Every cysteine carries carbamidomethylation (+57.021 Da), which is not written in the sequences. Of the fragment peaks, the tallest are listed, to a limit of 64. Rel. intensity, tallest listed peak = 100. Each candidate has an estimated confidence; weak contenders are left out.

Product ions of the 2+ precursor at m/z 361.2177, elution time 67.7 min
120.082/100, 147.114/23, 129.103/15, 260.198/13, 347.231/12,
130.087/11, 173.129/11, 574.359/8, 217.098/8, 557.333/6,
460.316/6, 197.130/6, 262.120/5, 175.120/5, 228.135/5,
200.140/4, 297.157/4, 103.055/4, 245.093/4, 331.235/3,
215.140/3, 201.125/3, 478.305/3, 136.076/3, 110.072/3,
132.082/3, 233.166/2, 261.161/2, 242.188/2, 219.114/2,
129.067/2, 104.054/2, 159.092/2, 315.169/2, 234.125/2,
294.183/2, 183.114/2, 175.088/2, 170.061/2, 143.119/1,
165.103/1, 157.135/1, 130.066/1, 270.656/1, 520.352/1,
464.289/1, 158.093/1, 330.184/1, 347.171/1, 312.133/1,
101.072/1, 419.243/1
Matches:
  IGGSLFK: 0.50
Explained peaks: 120.082 -> imm. F; 129.103 -> y1-H2O; 130.087 -> y1-NH3; 143.119 -> a2; 147.114 -> y1; 173.129 -> internal SL-CO; 183.114 -> internal SL-H2O; 200.140 -> a3; 201.125 -> internal SL; 228.135 -> b3; 233.166 -> internal LF-CO; 261.161 -> internal LF; 294.183 -> y2; 297.157 -> b4-H2O; 315.169 -> b4

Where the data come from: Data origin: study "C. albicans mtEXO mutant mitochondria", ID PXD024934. Taxonomy: Candida albicans. Sample conditions: material: isolated mitochondria; extract: FASP trypsin digest. Digestion: trypsin. Instrument and fragmentation method: LTQ Orbitrap Elite, HCD.